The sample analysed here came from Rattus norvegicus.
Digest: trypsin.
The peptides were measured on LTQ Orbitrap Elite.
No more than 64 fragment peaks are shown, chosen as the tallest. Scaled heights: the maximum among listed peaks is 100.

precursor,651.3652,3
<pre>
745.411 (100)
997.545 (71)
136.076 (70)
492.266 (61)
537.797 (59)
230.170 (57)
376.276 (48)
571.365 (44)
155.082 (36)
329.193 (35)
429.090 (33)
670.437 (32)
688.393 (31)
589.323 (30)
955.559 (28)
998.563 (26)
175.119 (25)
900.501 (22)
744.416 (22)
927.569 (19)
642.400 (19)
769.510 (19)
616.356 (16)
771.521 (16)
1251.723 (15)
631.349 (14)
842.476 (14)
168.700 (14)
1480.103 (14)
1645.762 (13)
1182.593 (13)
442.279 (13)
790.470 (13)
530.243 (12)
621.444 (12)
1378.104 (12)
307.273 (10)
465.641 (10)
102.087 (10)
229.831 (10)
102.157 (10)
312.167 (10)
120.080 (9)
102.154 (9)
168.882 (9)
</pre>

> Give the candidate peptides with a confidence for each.
(tmt)-FDPVGPLPGSNSLLPGR
Assignment confidence: 99%

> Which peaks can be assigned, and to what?
745.41 = b5, 997.55 = y10, 492.27 = b2, 230.17 = tag ion, 155.08 = int(GP), 329.19 = y3, 688.39 = b4, 589.32 = b3, 955.56 = b7, 175.12 = y1, 900.50 = y9, 642.40 = y6, 842.48 = b6, 442.28 = y4, 312.17 = y3-NH3, 120.08 = immonium F

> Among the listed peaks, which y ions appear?
y1, y3, y4, y6, y9 and y10.

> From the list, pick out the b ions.
b2, b3, b4, b5, b6 and b7.

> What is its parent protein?
F-box only protein 7 (Fbxo7, Q68FS3), residues 482 to 498.

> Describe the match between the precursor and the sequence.
From the calculated m/z, 651.3649, an error of +0.4 ppm follows.